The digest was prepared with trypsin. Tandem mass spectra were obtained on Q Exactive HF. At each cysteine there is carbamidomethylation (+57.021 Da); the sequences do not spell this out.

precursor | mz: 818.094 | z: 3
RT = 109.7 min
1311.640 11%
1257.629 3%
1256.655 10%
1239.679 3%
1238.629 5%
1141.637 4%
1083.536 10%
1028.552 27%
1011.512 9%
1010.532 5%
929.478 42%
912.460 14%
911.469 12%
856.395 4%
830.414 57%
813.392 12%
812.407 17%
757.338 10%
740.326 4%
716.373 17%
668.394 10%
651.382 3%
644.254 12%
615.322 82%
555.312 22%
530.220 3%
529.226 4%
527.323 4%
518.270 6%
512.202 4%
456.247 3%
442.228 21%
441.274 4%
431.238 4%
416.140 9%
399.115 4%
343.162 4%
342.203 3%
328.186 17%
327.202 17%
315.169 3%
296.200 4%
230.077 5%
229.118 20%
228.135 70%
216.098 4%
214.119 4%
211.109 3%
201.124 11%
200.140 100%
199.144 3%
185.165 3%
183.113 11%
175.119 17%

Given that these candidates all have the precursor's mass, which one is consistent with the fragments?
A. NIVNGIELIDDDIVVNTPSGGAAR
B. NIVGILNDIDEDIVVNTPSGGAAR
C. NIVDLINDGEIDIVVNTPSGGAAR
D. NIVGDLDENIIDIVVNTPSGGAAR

C (NIVDLINDGEIDIVVNTPSGGAAR). Matched b and y ions: 13 for A, 13 for B, 17 for C and 15 for D.

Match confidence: 99%
Marked peaks:
175.12  y1
431.24  y5
518.27  y6
615.32  y7
716.37  y8
830.41  y9
929.48  y10
1028.55  y11
1141.64  y12
1256.66  y13
228.14  b2
327.20  b3
442.23  b4
555.31  b5
668.39  b6
1083.54  b10
1311.64  b12
813.39  y9-NH3
911.47  y10-H2O
912.46  y10-NH3
456.25  y10-H2O++
1010.53  y11-H2O
1011.51  y11-NH3
1238.63  y13-H2O
211.11  b2-NH3
651.38  b6-NH3
200.14  a2
527.32  a5
812.41  precursor-NH3+++
199.14  internal VV
201.12  internal DL-CO
214.12  internal VN
216.10  internal NT
229.12  internal DL
230.08  internal ND
315.17  internal VNT
328.19  internal IVD
342.20  internal DLI
343.16  internal IND
416.14  internal NDGE
441.27  internal IVDL